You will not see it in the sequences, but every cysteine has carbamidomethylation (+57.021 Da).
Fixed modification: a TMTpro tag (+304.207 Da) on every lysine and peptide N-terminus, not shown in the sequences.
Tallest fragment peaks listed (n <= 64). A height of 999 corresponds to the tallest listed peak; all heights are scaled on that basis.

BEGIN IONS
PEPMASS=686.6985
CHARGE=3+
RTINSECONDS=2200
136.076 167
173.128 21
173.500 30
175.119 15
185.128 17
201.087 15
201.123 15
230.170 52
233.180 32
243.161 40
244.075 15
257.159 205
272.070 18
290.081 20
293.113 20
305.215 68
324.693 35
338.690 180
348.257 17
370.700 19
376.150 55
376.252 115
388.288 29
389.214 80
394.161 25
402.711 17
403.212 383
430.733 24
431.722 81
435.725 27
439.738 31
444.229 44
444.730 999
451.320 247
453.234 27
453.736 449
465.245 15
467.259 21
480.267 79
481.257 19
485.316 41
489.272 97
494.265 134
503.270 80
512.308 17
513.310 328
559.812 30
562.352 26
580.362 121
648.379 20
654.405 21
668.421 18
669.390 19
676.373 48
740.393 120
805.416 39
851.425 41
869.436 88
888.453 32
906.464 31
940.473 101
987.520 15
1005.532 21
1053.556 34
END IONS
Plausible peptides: {"AHYETVLAECEK": "99%"}
Mods: only the fixed ones
Elemental formula: C78[13C]14H146N18[15N]4O28S
Calculated mass: 2057.0749 Da
Share of listed intensity explained: 83%
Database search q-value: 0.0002
Peak identities: 136.076 -> imm(Y); 173.128 -> internal-TV-CO; 185.128 -> internal-LA; 201.087 -> internal-AE; 201.123 -> internal-TV; 257.159 -> b(2)++; 272.070 -> internal-EC-H2O; 290.081 -> internal-EC; 293.113 -> internal-YE; 305.215 -> whole tag; 338.690 -> b(3)++; 348.257 -> a(1); 370.700 -> y(3)++; 376.150 -> internal-YET-H2O; 376.252 -> b(1); 394.161 -> internal-YET; 403.212 -> b(4)++; 444.730 -> b(5)-H2O++; 451.320 -> y(1); 453.736 -> b(5)++; 485.316 -> a(2); 494.265 -> b(6)-H2O++; 503.270 -> b(6)++; 513.310 -> b(2); 559.812 -> b(7)++; 562.352 -> y(2)-H2O; 580.362 -> y(2); 648.379 -> a(3); 676.373 -> b(3); 740.393 -> y(3); 805.416 -> b(4); 851.425 -> y(4)-H2O; 869.436 -> y(4); 888.453 -> b(5)-H2O; 906.464 -> b(5); 940.473 -> y(5); 987.520 -> b(6)-H2O; 1005.532 -> b(6); 1053.556 -> y(6)

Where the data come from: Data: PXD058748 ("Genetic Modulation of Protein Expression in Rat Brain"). This one is from Rattus norvegicus. Sample details: material: whole brain. Peptides were produced with trypsin as the protease. Instrument: Orbitrap Fusion; fragmentation: HCD.